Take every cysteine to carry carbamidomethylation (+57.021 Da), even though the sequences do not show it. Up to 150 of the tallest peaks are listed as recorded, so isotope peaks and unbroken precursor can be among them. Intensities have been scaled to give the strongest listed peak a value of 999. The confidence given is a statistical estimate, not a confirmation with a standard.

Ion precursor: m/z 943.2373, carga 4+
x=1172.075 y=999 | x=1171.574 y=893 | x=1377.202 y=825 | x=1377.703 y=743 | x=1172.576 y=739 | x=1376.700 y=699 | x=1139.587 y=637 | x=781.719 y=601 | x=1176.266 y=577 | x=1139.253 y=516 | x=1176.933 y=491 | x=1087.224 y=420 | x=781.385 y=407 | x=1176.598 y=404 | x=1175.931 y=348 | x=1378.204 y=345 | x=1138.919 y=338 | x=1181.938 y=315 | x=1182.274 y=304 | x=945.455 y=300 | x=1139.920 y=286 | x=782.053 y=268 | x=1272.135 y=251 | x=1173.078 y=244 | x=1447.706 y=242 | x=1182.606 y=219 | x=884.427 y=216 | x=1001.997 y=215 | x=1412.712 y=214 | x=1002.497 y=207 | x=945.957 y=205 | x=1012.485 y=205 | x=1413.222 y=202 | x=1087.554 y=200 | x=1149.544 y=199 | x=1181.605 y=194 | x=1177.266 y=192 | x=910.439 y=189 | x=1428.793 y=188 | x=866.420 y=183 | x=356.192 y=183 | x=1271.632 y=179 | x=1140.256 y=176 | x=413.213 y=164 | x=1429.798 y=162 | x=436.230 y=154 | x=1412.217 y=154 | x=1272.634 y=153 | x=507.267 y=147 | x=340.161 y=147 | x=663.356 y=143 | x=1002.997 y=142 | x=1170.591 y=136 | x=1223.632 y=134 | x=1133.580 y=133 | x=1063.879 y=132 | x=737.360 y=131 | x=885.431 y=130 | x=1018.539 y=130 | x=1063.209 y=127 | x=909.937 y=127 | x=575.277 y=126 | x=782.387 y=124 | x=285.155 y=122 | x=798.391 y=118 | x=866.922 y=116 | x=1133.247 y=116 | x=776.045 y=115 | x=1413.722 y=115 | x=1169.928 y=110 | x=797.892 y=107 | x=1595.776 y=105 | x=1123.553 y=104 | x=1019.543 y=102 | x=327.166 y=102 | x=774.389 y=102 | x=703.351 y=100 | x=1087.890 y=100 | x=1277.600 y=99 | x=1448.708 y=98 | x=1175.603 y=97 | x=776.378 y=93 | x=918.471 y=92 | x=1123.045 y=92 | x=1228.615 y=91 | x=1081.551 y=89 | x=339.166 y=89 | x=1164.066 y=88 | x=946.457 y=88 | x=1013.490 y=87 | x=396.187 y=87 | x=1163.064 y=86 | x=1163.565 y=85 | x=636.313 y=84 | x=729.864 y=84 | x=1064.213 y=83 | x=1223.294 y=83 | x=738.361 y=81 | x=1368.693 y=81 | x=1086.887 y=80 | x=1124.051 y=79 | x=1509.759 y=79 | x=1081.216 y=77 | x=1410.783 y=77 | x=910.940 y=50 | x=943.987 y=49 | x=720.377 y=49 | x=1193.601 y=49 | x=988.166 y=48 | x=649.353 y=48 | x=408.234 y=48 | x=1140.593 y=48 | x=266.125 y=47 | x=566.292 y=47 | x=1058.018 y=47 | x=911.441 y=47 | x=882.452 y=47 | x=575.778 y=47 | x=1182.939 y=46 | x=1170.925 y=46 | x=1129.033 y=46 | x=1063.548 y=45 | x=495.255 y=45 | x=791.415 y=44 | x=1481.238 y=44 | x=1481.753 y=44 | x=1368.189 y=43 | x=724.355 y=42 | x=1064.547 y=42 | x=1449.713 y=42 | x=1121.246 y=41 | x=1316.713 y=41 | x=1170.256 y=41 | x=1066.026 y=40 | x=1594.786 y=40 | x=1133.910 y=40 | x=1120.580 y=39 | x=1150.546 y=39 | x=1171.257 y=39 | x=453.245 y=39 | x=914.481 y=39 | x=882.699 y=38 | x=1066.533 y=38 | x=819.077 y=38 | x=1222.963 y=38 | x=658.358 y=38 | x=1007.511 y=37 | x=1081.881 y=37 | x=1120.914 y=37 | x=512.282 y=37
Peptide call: NIQGVAGLGHAPISLPNQLASHFGLQHQFTTCLSR
Confidence: almost certain
Competing matches: n/a
Mods: only the fixed ones
Formula: C166H261N51O48S
Bond coverage: 24 of 34
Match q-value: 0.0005
From protein: Basic 7S globulin 2 (Q8RVH5)
Protein's organism: Glycine max
Residues the ladder does not order: N1-I2, G7-H10, P12-I13, G24-L25, T31-R35
Matched peaks:
ion	m/z
y20++ M+1	1172.075
y20++	1171.574
y24++ M+1	1377.202
y24++ M+2	1377.703
y20++ M+2	1172.576
y24++	1376.700
y32+++ M+2	1139.587
y20+++ M+1	781.719
y32+++ M+1	1139.253
y20+++	781.385
y24++ M+3	1378.204
y32+++	1138.919
y33+++ M+1	1181.938
y33+++ M+2	1182.274
y16++	945.455
y32+++ M+3	1139.920
y20+++ M+2	782.053
y22++ M+1	1272.135
y20++ M+3	1173.078
y12+	1447.706
y33+++ M+3	1182.606
y7+	884.427
y17++	1001.997
y25++ M+1	1412.712
y17++ M+1	1002.497
y16++ M+1	945.957
y8+	1012.485
y25++ M+2	1413.222
y9+	1149.544
y33+++	1181.605
y15++ M+1	910.439
b15+	1428.793
y14++	866.420
b3+	356.192
y22++	1271.632
b4+	413.213
b15+ M+1	1429.798
int GLQH	436.230
y25++	1412.217
y22++ M+2	1272.634
int LQHQ	507.267
int PNQ	340.161
y17++ M+2	1002.997
y29+++ M+2	1063.879
y6+	737.360
y7+ M+1	885.431
b11+	1018.539
y29+++	1063.209
y15++	909.937
y9++	575.277
y20+++ M+3	782.387
int QGV	285.155
y13++ M+1	798.391
y14++ M+1	866.922
y25++ M+3	1413.722
y13++	797.892
y19++ M+1	1123.553
b11+ M+1	1019.543
y10+	1277.600
y12+ M+1	1448.708
y19++	1123.045
b3-NH3+	339.166
y20-NH3++ M+2	1164.066
y16++ M+2	946.457
y8+ M+1	1013.490
b4-NH3+	396.187
y20-NH3++	1163.064
y20-NH3++ M+1	1163.565
y5+	636.313
y29+++ M+3	1064.213
y6+ M+1	738.361
y24-NH3++ M+1	1368.693
y30+++	1086.887
y19++ M+2	1124.051
b15-H2O+	1410.783
y15++ M+2	910.940
b14-H2O++	649.353
int QH	266.125
b6-NH3+	566.292
y15++ M+3	911.441
y9++ M+1	575.778
y29+++ M+1	1063.548
b5-NH3+	495.255
y24-NH3++	1368.189
y12++	724.355
y12+ M+2	1449.713
y18++	1066.026
y13+	1594.786
y9+ M+1	1150.546
int LPNQ	453.245
y18++ M+1	1066.533
y21+++	819.077
b14++	658.358
b5+	512.282

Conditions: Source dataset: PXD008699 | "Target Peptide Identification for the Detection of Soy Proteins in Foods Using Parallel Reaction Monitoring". Sampled organism(s): Glycine max. Experimental condition: material: seed (soy ingredient); extract: Tris-HCl urea DTT PVPP buffer, tryptic digest. Protease used: trypsin. The fragmentation method was HCD, and the measurements were made on Q Exactive.